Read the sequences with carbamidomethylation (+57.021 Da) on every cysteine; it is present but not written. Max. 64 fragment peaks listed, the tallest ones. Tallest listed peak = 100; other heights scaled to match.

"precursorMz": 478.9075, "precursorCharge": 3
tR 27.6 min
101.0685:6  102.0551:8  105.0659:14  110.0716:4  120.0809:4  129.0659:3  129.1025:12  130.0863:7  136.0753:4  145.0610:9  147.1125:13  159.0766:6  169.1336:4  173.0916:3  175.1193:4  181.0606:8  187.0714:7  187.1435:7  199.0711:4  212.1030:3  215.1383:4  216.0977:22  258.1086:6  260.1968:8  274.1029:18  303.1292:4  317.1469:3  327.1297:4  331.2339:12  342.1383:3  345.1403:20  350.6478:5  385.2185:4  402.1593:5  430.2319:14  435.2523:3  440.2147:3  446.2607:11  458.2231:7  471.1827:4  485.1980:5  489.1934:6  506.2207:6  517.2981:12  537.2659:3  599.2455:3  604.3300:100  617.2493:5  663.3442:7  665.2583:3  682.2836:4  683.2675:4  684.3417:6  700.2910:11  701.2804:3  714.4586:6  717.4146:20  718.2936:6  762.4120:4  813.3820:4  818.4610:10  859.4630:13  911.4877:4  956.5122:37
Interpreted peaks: 147.1125 y1 +K, 260.1968 y2 +L, 331.2339 y3 +A, 446.2607 y4 +D, 517.2981 y5 +A, 604.3300 y6 +S, 717.4146 y7 +I, 818.4610 y8 +T, 216.0977 b2 +SQ, 303.1292 b3 +S, 489.1934 b5 +GE, 617.2493 b6 +Q, 718.2936 b7 +T, 129.1025 y1-H2O, 130.0863 y1-NH3, 199.0711 b2-NH3, 342.1383 b4-H2O, 471.1827 b5-H2O, 599.2455 b6-H2O, 700.2910 b7-H2O, 145.0610 internal SG, 159.0766 internal SA, 187.0714 internal GE, 187.1435 internal TI-CO, 215.1383 internal TI, 258.1086 internal EQ, 274.1029 internal SGE, 345.1403 internal SADA, 402.1593 internal QSGE, 430.2319 internal QTIS, 102.0551 immonium E
Assignment: SQSGEQTISADALK (firm)
Formula: C58H99N17O25
Precursor error: +0.6 ppm
Share of listed intensity explained: 66%
Cleavages seen: 11 of 13
From protein: Iron-sulfur cluster biogenesis chaperone, mitochondrial (SMACR_03781, A0A8S8ZHR6)
Protein positions: 617-630
Measured neutral mass: 1433.701 Da
Residues the ladder does not order: S1-Q2, G4-E5

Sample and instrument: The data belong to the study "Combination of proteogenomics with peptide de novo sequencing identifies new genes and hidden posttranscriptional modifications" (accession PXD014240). The sample was sourced from Sordaria macrospora. Recorded for this sample: strain: R19027 (wild type); genotype: wild type; genome: PRJNA391581; material: mycelium; time: 7 days; medium: BMM liquid medium; method: trypsin digestion, pH 8. The digestion used trypsin.